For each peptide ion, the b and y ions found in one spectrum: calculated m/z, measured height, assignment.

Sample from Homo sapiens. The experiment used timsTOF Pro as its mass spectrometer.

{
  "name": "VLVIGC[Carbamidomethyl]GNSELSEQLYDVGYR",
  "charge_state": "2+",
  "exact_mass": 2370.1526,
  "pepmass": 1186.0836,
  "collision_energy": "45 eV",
  "peakList": {"213.160": [18, "b_2"], "312.228": [100, "b_3"], "338.182": [17, "y_2"], "395.204": [80, "y_3"], "425.312": [33, "b_4"], "482.334": [35, "b_5"], "494.272": [64, "y_4"], "609.299": [61, "y_5"], "642.364": [33, "b_6"], "699.386": [58, "b_7"], "772.362": [35, "y_6"], "813.429": [25, "b_8"], "885.446": [31, "y_7"], "900.461": [28, "b_9"], "1013.505": [14, "y_8"], "1029.503": [54, "b_10"], "1142.548": [16, "y_9"], "1142.587": [27, "b_11"], "1229.580": [35, "y_10"], "1229.620": [39, "b_12"], "1342.664": [26, "y_11"], "1471.706": [17, "y_12"], "1486.721": [7, "b_14"], "1599.805": [17, "b_15"]}
}

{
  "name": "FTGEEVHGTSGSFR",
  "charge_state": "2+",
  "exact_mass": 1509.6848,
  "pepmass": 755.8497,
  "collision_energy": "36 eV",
  "peakList": {"322.187": [94, "y_2"], "409.219": [100, "y_3"], "553.273": [41, "y_5"], "564.230": [65, "b_5"], "654.321": [48, "y_6"], "663.298": [85, "b_6"], "711.342": [98, "y_7"], "800.357": [32, "b_7"], "848.401": [58, "y_8"], "947.469": [73, "y_9"]}
}

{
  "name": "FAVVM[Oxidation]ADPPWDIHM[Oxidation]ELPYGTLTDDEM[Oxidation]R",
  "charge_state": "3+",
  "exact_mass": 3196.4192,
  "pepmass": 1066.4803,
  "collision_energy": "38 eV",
  "peakList": {"318.181": [51, "b_3"], "322.154": [52, "y_2"], "417.250": [54, "b_4"], "451.197": [14, "y_3"], "564.285": [41, "b_5"], "566.224": [17, "y_4"], "635.322": [45, "b_6"], "657.288": [37, "y_11(2+)"], "681.251": [7, "y_5"], "713.830": [26, "y_12(2+)"], "748.356": [24, "b_13(2+)"], "750.349": [55, "b_7"], "782.299": [6, "y_6"], "851.869": [32, "y_14(2+)"], "895.383": [23, "y_7"], "920.398": [24, "y_15(2+)"], "942.937": [58, "b_16(2+)"], "944.455": [49, "b_9"], "996.430": [26, "y_8"], "1053.452": [61, "y_9"], "1127.493": [21, "y_18(2+)"], "1152.029": [50, "b_20(2+)"], "1176.020": [36, "y_19(2+)"], "1224.546": [100, "y_20(2+)"], "1245.561": [33, "b_11"], "1259.095": [33, "b_22(2+)"], "1282.059": [41, "y_21(2+)"], "1313.568": [29, "y_11"], "1317.578": [24, "y_22(2+)"], "1391.096": [20, "y_23(2+)"], "1440.630": [50, "y_24(2+)"]}
}

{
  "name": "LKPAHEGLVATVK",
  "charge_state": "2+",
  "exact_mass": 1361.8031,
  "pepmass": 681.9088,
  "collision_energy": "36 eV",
  "peakList": {"242.186": [60, "b_2"], "246.181": [87, "y_2"], "339.239": [40, "b_3"], "347.229": [78, "y_3"], "418.266": [83, "y_4"], "517.334": [52, "y_5"], "547.335": [41, "b_5"], "630.419": [78, "y_6"], "676.378": [69, "b_6"], "687.440": [100, "y_7"], "816.483": [70, "y_8"], "846.483": [11, "b_8"], "945.552": [21, "b_9"], "953.541": [60, "y_9"], "1016.589": [50, "b_10"], "1024.579": [38, "y_10"], "1117.636": [11, "b_11"], "1121.631": [44, "y_11"], "1216.705": [23, "b_12"]}
}

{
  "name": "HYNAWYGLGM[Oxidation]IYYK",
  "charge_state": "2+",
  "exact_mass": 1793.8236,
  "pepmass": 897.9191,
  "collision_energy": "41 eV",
  "peakList": {"301.130": [100, "b_2"], "310.176": [76, "y_2"], "415.172": [25, "b_3"], "473.239": [86, "y_3"], "486.210": [74, "b_4"], "586.324": [45, "y_4"], "672.289": [65, "b_5"], "790.380": [38, "y_6"], "835.352": [28, "b_6"], "892.374": [31, "b_7"], "960.486": [57, "y_8"], "1005.458": [50, "b_8"], "1062.479": [29, "b_9"], "1123.549": [45, "y_9"], "1309.629": [39, "y_10"], "1322.599": [75, "b_11"]}
}

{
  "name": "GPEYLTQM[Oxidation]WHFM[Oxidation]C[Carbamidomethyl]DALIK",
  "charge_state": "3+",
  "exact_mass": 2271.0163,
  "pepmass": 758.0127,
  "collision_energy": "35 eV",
  "peakList": {"260.197": [36, "y_2"], "284.124": [9, "b_3"], "373.281": [29, "y_3"], "444.318": [56, "y_4"], "447.187": [100, "b_4"], "507.243": [65, "y_8(2+)"], "559.345": [59, "y_5"], "560.271": [44, "b_5"], "575.773": [60, "y_9(2+)"], "630.279": [47, "b_10(2+)"], "661.319": [47, "b_6"], "668.812": [58, "y_10(2+)"], "719.376": [24, "y_6"], "742.330": [83, "y_11(2+)"], "777.331": [57, "b_12(2+)"], "789.378": [20, "b_7"], "806.359": [52, "y_12(2+)"], "856.883": [90, "y_13(2+)"], "866.411": [10, "y_7"], "913.425": [89, "y_14(2+)"], "914.860": [38, "b_14(2+)"], "936.413": [37, "b_8"], "994.957": [60, "y_15(2+)"], "1013.479": [32, "y_8"], "1059.478": [46, "y_16(2+)"], "1150.538": [20, "y_9"], "1336.618": [33, "y_10"], "1483.653": [8, "y_11"]}
}

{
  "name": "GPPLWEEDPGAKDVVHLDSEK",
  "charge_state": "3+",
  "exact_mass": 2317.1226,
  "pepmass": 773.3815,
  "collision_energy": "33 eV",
  "peakList": {"252.134": [16, "b_3"], "363.187": [62, "y_3"], "365.218": [60, "b_4"], "414.217": [4, "y_7(2+)"], "478.214": [22, "y_4"], "551.298": [43, "b_5"], "585.312": [4, "y_10(2+)"], "591.298": [26, "y_5"], "620.830": [25, "y_11(2+)"], "680.340": [17, "b_6"], "696.825": [31, "b_13(2+)"], "697.867": [100, "y_13(2+)"], "728.357": [43, "y_6"], "746.359": [22, "b_14(2+)"], "755.381": [25, "y_14(2+)"], "795.894": [5, "b_15(2+)"], "809.383": [10, "b_7"], "819.902": [26, "y_15(2+)"], "827.426": [14, "y_7"], "864.423": [7, "b_16(2+)"], "884.423": [33, "y_16(2+)"], "924.410": [18, "b_8"], "926.494": [13, "y_8"], "977.463": [33, "y_17(2+)"], "978.479": [20, "b_18(2+)"], "1021.995": [30, "b_19(2+)"], "1034.005": [19, "y_18(2+)"], "1041.521": [10, "y_9"], "1082.531": [91, "y_19(2+)"], "1169.616": [21, "y_10"], "1297.675": [15, "y_12"], "1394.727": [7, "y_13"]}
}

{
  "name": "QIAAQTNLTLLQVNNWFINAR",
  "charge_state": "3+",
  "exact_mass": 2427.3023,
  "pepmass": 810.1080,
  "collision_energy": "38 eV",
  "peakList": {"242.150": [100, "b_2"], "246.156": [59, "y_2"], "360.199": [43, "y_3"], "473.283": [57, "y_4"], "512.283": [37, "b_5"], "567.296": [20, "y_9(2+)"], "620.352": [40, "y_5"], "687.867": [66, "y_11(2+)"], "727.373": [48, "b_7"], "806.431": [26, "y_6"], "920.474": [52, "y_7"], "941.505": [36, "b_9"], "1034.517": [10, "y_8"], "1054.589": [62, "b_10"], "1133.585": [53, "y_9"], "1167.673": [28, "b_11"], "1261.644": [22, "y_10"], "1295.732": [44, "b_12"], "1374.728": [33, "y_11"]}
}